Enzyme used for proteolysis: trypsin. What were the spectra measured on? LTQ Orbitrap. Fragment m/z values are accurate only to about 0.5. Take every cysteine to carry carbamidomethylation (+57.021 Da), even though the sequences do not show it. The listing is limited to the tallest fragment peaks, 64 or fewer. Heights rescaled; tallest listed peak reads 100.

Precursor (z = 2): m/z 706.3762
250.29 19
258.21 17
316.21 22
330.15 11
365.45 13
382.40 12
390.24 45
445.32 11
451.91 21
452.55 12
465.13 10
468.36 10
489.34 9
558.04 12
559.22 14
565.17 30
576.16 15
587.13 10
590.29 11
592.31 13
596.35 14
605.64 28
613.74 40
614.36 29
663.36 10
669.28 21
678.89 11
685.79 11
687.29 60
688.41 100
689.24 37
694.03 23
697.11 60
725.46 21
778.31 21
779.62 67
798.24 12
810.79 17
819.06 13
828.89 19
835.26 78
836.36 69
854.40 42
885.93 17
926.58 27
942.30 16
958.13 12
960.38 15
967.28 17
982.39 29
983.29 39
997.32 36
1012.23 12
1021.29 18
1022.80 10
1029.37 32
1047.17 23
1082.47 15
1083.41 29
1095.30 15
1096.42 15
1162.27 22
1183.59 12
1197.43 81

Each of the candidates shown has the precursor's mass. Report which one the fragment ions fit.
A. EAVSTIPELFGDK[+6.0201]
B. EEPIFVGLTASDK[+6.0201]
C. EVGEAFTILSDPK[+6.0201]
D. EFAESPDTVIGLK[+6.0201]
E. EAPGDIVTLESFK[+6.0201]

Candidate C: EVGEAFTILSDPK[+6.0201].

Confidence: very high
Assigned peaks: y(7)++ 390.24, y(4) 451.91, y(5) 565.17, y(11)++ 592.31, precursor-H2O++ 697.11, y(7) 779.62, y(8) 926.58, b(9)-H2O 942.30, b(9) 960.38, y(9) 997.32, b(10)-H2O 1029.37, b(10) 1047.17, b(11) 1162.27, y(11) 1183.59